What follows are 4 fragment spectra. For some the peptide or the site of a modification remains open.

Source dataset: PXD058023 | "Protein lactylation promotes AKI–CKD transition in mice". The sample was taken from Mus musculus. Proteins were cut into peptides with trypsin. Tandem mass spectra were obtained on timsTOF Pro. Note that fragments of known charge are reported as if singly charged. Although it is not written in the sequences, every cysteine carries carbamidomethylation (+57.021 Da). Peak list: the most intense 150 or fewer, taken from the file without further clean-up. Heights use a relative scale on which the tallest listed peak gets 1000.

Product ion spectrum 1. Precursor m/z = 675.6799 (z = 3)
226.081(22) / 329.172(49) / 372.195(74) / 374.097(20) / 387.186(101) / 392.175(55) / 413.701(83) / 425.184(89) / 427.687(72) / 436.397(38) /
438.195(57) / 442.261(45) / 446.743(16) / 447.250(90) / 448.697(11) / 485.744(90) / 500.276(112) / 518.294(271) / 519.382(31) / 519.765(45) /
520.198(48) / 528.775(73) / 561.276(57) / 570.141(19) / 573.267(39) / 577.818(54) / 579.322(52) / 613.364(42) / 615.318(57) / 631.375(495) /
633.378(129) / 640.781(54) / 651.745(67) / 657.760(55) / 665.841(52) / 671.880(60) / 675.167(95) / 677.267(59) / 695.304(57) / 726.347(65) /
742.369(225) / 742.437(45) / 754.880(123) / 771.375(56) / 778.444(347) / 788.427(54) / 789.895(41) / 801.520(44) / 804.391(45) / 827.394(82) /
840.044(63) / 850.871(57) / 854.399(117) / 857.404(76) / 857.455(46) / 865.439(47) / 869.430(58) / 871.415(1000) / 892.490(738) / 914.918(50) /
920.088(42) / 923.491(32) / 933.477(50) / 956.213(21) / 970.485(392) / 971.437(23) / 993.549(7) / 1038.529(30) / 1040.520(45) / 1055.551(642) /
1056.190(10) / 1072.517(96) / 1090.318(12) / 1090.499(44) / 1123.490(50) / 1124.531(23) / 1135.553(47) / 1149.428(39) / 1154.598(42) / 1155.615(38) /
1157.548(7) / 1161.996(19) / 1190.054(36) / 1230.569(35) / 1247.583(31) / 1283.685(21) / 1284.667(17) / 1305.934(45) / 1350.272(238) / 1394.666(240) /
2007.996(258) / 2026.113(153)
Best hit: AK(lac)DINQEVYNFLATAGAK
How sure: 40%
Lower-ranked matches: something else, 60%
Observed mass: 2024.018 Da
Marked peaks: y5+ = 447.250 | y6+ = 518.294 | y7+ = 631.375 | y8+ = 778.444 | y9+ = 892.490 | y9++ = 446.743 | y10+ = 1055.551 | y11+ = 1154.598 | y11++ = 577.818 | y12+ = 1283.685 | b3+ = 387.186 | b4+ = 500.276 | b6+ = 742.369 | b7+ = 871.415 | b8+ = 970.485 | b8++ = 485.744 | b10+ = 1247.583 | b11+ = 1394.666 | b13++ = 789.895 | y7-H2O+ = 613.364 | y10-NH3+ = 1038.529 | y10-NH3++ = 519.765 | y14-NH3++ = 754.880 | b7-NH3+ = 854.399 | b10-NH3+ = 1230.569 | internal YNF = 425.184

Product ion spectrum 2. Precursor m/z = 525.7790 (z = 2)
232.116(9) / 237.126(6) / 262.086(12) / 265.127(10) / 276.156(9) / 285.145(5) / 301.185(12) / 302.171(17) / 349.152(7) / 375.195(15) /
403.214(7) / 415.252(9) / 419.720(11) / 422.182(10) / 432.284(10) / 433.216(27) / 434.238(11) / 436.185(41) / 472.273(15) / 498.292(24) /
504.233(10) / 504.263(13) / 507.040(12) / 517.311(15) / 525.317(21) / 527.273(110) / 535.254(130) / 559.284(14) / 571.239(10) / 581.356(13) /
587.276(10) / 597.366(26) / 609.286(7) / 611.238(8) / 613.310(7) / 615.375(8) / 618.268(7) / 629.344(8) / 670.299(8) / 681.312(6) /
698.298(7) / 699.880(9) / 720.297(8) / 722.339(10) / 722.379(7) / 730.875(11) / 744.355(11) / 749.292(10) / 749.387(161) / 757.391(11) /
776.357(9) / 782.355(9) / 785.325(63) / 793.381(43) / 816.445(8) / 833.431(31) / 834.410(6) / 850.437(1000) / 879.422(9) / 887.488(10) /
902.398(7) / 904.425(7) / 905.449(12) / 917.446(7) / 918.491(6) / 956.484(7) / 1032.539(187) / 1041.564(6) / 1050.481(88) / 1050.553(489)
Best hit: SITK(hib)VCEK
How sure: 90%
Chemical formula: C44H79N11O16S
Calculated monoisotopic mass: 1049.5427 Da
Bonds covered: 5 of 7
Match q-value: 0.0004
Source protein: GTPase IMAP family member 4 (Gimap4, Q99JY3)
Observed mass: 1049.543 Da
Marked peaks: y2+ = 276.156 | y3+ = 436.185 | y4+ = 535.254 | y5+ = 749.387 | y5++ = 375.195 | y6+ = 850.437 | b3+ = 302.171 | b5+ = 615.375 | b4-H2O+ = 498.292 | b5-H2O+ = 597.366 | b6-H2O+ = 757.391 | precursor+ = 1050.553 | internal TK(hib)V = 415.252

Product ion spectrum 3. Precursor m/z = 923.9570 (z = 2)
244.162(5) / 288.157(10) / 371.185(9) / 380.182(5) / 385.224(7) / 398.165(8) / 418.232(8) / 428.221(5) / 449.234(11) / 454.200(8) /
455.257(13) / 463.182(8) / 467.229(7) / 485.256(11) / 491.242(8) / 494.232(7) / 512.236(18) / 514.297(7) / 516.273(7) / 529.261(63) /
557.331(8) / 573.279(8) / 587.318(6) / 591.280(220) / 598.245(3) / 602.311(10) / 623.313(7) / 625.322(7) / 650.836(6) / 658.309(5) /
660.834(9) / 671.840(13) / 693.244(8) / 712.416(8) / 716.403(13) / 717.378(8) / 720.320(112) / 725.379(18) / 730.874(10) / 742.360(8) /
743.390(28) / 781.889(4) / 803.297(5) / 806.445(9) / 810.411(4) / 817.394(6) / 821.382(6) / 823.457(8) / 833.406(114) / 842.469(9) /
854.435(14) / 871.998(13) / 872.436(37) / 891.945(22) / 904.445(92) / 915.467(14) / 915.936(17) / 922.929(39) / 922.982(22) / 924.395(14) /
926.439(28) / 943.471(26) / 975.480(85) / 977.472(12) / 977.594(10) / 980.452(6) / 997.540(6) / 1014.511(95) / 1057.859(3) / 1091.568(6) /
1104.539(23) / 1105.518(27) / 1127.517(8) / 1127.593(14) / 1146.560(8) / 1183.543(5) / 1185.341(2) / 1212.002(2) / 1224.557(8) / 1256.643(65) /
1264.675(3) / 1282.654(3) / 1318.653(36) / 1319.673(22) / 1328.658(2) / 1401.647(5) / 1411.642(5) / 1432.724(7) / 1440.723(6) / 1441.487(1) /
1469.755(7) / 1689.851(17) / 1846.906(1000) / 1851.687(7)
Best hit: TGQELK(hib)EAALEPSMEK
How sure: 40%
Lower-ranked matches: something else, 60%
Observed mass: 1845.899 Da
Marked peaks: y4+ = 494.232 | y5+ = 591.280 | y6+ = 720.320 | y7+ = 833.406 | y8+ = 904.445 | y9+ = 975.480 | y11+ = 1318.653 | b5+ = 529.261 | b6+ = 743.390 | b7+ = 872.436 | b8+ = 943.471 | b9+ = 1014.511 | b10+ = 1127.593 | b11+ = 1256.643 | b13+ = 1440.723 | b4-H2O+ = 398.165 | b5-NH3+ = 512.236 | b6-H2O+ = 725.379 | b8-NH3+ = 926.439 | precursor+ = 1846.906

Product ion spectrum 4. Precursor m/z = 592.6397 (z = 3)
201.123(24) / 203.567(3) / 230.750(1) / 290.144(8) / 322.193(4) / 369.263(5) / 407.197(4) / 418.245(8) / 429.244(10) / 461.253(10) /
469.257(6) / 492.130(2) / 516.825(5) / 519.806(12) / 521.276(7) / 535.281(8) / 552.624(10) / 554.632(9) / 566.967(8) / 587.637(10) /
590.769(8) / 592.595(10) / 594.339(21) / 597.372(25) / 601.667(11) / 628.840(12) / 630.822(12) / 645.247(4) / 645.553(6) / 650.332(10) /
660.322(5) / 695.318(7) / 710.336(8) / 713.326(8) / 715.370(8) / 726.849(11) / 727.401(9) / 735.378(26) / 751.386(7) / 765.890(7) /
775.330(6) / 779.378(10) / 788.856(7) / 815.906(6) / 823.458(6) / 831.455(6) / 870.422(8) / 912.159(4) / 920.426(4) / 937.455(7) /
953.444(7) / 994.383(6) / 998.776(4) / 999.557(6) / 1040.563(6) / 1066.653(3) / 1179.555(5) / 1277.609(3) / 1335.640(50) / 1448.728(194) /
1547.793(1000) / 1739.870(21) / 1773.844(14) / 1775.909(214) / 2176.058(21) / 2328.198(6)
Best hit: DIVLRPEMSK(hib)NMEK
How sure: 35%
Lower-ranked matches: something else, 65%
Observed mass: 1774.897 Da
Marked peaks: y3+ = 407.197 | y5+ = 735.378 | y7+ = 953.444 | y10+ = 1335.640 | y11+ = 1448.728 | y12+ = 1547.793 | b5+ = 597.372 | b9++ = 521.276 | y12-NH3++ = 765.890 | a2+ = 201.123 | precursor+ = 1775.909 | internal VLR = 369.263